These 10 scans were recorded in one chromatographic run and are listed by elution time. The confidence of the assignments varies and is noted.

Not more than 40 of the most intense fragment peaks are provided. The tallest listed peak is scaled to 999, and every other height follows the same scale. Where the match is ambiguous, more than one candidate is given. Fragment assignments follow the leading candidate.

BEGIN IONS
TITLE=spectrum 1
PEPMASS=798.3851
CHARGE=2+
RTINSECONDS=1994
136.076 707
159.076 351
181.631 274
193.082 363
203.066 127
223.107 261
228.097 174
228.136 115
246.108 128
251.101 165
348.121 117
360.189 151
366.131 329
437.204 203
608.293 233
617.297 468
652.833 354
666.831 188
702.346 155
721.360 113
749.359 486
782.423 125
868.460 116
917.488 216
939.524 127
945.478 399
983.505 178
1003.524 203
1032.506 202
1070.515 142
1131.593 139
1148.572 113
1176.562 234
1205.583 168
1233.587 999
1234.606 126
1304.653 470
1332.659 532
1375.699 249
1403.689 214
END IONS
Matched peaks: 136.076 [imm(Y)] | 159.076 [internal AS] | 193.082 [y2] | 203.066 [internal SD] | 223.107 [a2] | 228.136 [internal VQ] | 246.108 [y3-18] | 251.101 [b2] | 348.121 [b3-18] | 366.131 [b3] | 608.293 [b12-18^2] | 617.297 [b12^2] | 666.831 [b13^2] | 702.346 [b14^2] | 721.360 [a6] | 749.359 [b6] | 917.488 [a8] | 945.478 [b8] | 1003.524 [y11] | 1032.506 [b9] | 1131.593 [y12] | 1148.572 [a11] | 1176.562 [b11] | 1233.587 [b12] | 1304.653 [a13] | 1332.659 [b13] | 1375.699 [a14] | 1403.689 [b14]
Proposed peptides:
* YSDVQRPVSGSGVASS 99%
Elemental formula: C66H106N20O26 | Precursor mass error: -1.9 ppm | Backbone bonds with an ion: 11 of 15 | Measured neutral mass: 1594.756 Da

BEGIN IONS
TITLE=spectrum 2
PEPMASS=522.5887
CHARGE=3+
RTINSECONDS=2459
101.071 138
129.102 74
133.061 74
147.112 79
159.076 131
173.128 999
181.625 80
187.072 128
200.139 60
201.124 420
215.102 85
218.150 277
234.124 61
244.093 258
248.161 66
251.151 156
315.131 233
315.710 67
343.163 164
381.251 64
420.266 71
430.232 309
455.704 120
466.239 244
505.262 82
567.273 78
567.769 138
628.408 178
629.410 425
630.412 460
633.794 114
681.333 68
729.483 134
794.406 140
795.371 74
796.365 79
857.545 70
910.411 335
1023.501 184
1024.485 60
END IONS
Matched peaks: 101.071 [imm(Q)] | 129.102 [y1-18] | 147.112 [y1] | 159.076 [internal DA-28] | 173.128 [a2] | 187.072 [internal DA] | 200.139 [y2-18] | 201.124 [b2] | 215.102 [internal VD] | 218.150 [y2] | 244.093 [internal DQ] | 343.163 [internal VDQ] | 430.232 [y4] | 455.704 [y8^2] | 567.273 [y10-18^2] | 567.769 [y10-17^2] | 633.794 [y11^2] | 681.333 [y6] | 796.365 [y7] | 910.411 [y8] | 1023.501 [y9]
Proposed peptides:
* SLVDQLNN(+0.98)NHPDAK 65%
* SLVDQLN(+0.98)NNHPDAK 30%
The fragments leave the site open.
Measured neutral mass: 1564.744 Da

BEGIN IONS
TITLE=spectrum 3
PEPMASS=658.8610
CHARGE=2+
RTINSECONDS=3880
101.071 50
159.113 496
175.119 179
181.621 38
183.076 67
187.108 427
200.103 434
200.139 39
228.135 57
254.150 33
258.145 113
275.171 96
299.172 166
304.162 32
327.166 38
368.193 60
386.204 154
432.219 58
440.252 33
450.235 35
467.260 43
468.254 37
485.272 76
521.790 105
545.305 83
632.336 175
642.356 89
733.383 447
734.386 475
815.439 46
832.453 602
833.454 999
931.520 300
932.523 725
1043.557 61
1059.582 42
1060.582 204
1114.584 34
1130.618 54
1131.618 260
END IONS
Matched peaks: 101.071 [imm(Q)] | 159.113 [a2] | 175.119 [y1] | 187.108 [b2] | 200.103 [internal AQ] | 200.139 [internal QV-28] | 228.135 [internal QV] | 258.145 [b3] | 299.172 [internal VAQ] | 304.162 [y2] | 368.193 [b4-18] | 386.204 [b4] | 432.219 [y3] | 467.260 [b5-18] | 485.272 [b5] | 545.305 [y4] | 632.336 [y5] | 733.383 [y6] | 832.453 [y7] | 931.520 [y8] | 1059.582 [y9] | 1130.618 [y10]
Proposed peptides:
* SVAQVVTSLQER 99%
Elemental formula: C55H97N17O20 | Precursor mass error: -1.6 ppm | Backbone bonds with an ion: 10 of 11 | Measured neutral mass: 1315.707 Da

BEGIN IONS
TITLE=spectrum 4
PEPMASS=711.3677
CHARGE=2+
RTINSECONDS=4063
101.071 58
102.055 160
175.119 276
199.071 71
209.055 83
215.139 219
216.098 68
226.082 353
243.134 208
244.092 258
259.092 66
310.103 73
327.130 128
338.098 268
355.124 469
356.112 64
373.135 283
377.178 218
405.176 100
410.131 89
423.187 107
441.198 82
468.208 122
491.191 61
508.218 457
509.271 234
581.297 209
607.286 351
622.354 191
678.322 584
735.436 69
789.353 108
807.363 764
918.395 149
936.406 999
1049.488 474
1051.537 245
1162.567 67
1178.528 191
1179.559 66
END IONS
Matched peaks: 101.071 [imm(Q)] | 102.055 [imm(E)] | 215.139 [a2] | 243.134 [b2] | 468.208 [b4-18] | 509.271 [y5] | 581.297 [y12-18^2] | 622.354 [y6] | 735.436 [y7] | 1051.537 [y11] | 1162.567 [y12-17]
Proposed peptides:
* LEQN(+0.98)GGSIIGGTFK 80%
* none of these 20%
Measured neutral mass: 1420.721 Da

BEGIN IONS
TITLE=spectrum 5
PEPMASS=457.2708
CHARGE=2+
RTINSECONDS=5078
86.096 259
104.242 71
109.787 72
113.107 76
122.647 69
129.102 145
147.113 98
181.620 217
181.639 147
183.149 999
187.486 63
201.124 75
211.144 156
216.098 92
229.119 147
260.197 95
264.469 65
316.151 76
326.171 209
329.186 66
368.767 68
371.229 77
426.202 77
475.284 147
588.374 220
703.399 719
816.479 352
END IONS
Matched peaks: 86.096 [imm(L/I)] | 129.102 [y1-18] | 147.113 [y1] | 183.149 [a2] | 201.124 [internal LD-28] | 211.144 [b2] | 216.098 [internal NT] | 229.119 [internal LD] | 260.197 [y2] | 326.171 [b3] | 475.284 [y4] | 588.374 [y5] | 703.399 [y6] | 816.479 [y7]
Proposed peptides:
* PLDLNTLK 95%
Elemental formula: C41H72N10O13 | Precursor mass error: -1.1 ppm | Backbone bonds with an ion: 6 of 7 | Measured neutral mass: 912.527 Da

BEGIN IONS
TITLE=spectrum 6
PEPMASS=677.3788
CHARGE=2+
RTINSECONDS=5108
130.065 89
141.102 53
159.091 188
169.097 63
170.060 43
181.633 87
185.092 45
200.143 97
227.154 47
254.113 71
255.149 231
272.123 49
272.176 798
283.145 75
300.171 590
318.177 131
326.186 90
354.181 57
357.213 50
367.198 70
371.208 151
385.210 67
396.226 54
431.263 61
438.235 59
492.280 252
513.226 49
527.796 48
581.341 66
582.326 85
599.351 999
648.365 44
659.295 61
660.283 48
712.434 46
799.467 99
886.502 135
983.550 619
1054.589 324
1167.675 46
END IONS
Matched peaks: 141.102 [internal AP-28] | 159.091 [imm(W)] | 169.097 [internal AP] | 185.092 [internal PS] | 254.113 [internal PSS-18] | 272.123 [internal PSS] | 272.176 [a2] | 300.171 [b2] | 318.177 [y3] | 371.208 [b3] | 385.210 [internal PSSI] | 396.226 [internal PAIN] | 431.263 [y4] | 492.280 [y10^2] | 527.796 [y11^2] | 582.326 [y6-17] | 599.351 [y6] | 712.434 [y7] | 799.467 [y8] | 886.502 [y9] | 983.550 [y10] | 1054.589 [y11] | 1167.675 [y12]
Proposed peptides:
* WLAPSSIPAINGK 99%
Elemental formula: C63H100N16O17 | Precursor mass error: -1.6 ppm | Backbone bonds with an ion: 9 of 12 | Measured neutral mass: 1352.743 Da

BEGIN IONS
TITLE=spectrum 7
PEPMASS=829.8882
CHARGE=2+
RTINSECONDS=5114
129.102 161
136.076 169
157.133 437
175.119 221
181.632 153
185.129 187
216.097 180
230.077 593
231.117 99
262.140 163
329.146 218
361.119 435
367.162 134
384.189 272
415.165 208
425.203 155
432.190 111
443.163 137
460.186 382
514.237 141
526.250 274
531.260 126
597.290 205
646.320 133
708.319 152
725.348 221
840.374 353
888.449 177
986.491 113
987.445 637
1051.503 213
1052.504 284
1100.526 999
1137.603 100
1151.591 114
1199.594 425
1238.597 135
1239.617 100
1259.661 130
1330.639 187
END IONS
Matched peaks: 129.102 [y1-18] | 136.076 [imm(Y)] | 230.077 [internal N(+0.98)N] | 231.117 [internal MV] | 262.140 [y2] | 329.146 [b3] | 361.119 [internal N(+0.98)NM] | 425.203 [y3] | 432.190 [a4] | 443.163 [b4-17] | 460.186 [b4] | 526.250 [y4] | 597.290 [y5] | 708.319 [y6-17] | 725.348 [y6] | 840.374 [y7] | 987.445 [y8] | 1100.526 [y9] | 1199.594 [y10] | 1330.639 [y11]
Proposed peptides:
* VN(+0.98)NMVLFDQATYDK 95%
* VNN(+0.98)MVLFDQATYDK 5%
The fragments leave the site open.
Elemental formula: C73H111N17O25S | Precursor mass error: -2.4 ppm | Backbone bonds with an ion: 10 of 13 | Measured neutral mass: 1657.762 Da

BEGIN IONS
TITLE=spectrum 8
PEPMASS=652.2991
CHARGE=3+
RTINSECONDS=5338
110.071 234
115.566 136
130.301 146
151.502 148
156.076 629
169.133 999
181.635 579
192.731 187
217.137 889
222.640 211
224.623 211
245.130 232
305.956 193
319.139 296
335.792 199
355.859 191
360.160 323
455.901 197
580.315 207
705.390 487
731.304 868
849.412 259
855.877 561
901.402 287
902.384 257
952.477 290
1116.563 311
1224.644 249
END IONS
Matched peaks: 110.071 [imm(H)] | 156.076 [y1] | 217.137 [a2] | 245.130 [b2] | 319.139 [y2] | 360.160 [b3] | 731.304 [y6] | 855.877 [y15^2] | 901.402 [y8]
Proposed peptides:
* LMDIDSEHLGIPDAEYH 90%
Elemental formula: C85H127N21O30S | Precursor mass error: -1.2 ppm | Backbone bonds with an ion: 6 of 16 | Measured neutral mass: 1953.875 Da

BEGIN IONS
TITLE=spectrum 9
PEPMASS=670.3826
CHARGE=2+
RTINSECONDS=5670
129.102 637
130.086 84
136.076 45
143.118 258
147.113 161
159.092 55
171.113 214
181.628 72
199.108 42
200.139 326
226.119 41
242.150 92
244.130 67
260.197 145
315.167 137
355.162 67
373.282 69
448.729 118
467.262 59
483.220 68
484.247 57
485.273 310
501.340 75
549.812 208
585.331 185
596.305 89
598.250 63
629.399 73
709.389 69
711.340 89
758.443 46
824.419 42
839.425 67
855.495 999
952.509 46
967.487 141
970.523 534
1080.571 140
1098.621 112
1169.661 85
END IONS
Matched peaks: 129.102 [y1-18] | 130.086 [y1-17] | 143.118 [a2] | 147.113 [y1] | 171.113 [b2] | 200.139 [internal AK] | 242.150 [b3] | 244.130 [internal KD] | 260.197 [y2] | 315.167 [internal AKD] | 355.162 [internal PEQ] | 373.282 [y3] | 448.729 [b9^2] | 467.262 [b5-18] | 483.220 [internal PEQGA] | 484.247 [b10^2] | 485.273 [b5] | 501.340 [y5] | 549.812 [y10^2] | 585.331 [y11^2] | 596.305 [internal PEQGAL] | 629.399 [y6] | 758.443 [y7] | 839.425 [b8] | 855.495 [y8] | 952.509 [y9-18] | 967.487 [b10] | 970.523 [y9] | 1080.571 [b11] | 1098.621 [y10] | 1169.661 [y11]
Proposed peptides:
* GLAKDPEQGALLK 99%
Elemental formula: C59H102N16O19 | Precursor mass error: -0.1 ppm | Backbone bonds with an ion: 11 of 12 | Measured neutral mass: 1338.751 Da

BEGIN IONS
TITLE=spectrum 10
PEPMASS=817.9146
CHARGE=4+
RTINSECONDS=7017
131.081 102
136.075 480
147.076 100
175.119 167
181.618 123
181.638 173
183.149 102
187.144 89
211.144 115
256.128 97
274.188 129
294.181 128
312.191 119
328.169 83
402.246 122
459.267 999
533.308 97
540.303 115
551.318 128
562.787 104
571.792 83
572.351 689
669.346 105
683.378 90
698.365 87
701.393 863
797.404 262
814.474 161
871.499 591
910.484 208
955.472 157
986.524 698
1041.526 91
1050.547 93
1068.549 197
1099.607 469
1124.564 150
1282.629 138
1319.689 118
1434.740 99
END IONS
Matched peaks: 131.081 [a2] | 136.075 [imm(Y)] | 175.119 [y1] | 183.149 [internal PL-28] | 211.144 [internal PL] | 256.128 [b3] | 274.188 [y2] | 294.181 [internal PLT-18] | 312.191 [internal PLT] | 402.246 [y3] | 459.267 [y4] | 540.303 [internal PLTVE] | 551.318 [b6-18] | 572.351 [y5] | 669.346 [internal PLTVEE] | 683.378 [y6-18] | 698.365 [b7] | 701.393 [y6] | 814.474 [y7] | 871.499 [y8] | 955.472 [b9] | 986.524 [y9] | 1050.547 [b10-18] | 1068.549 [b10] | 1099.607 [y10] | 1282.629 [b12-18] | 1319.689 [y12]
Proposed peptides:
* SAPLTVEEQIMTIYTGTNGYLDGLEIGQVR 99%
Elemental formula: C143H230N36O49S | Precursor mass error: -1.2 ppm | Backbone bonds with an ion: 15 of 29 | Measured neutral mass: 3267.629 Da

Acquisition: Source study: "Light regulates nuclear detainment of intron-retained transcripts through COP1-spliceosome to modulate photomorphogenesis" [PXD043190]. Biological source: Arabidopsis thaliana. Conditions of this sample: genotype: DCS3 overexpression (HA tag); treatment: immunoprecipitation bait DCS3 (HA tag). Protein cleavage by trypsin. Fragmentation: HCD; instrument: Orbitrap Fusion.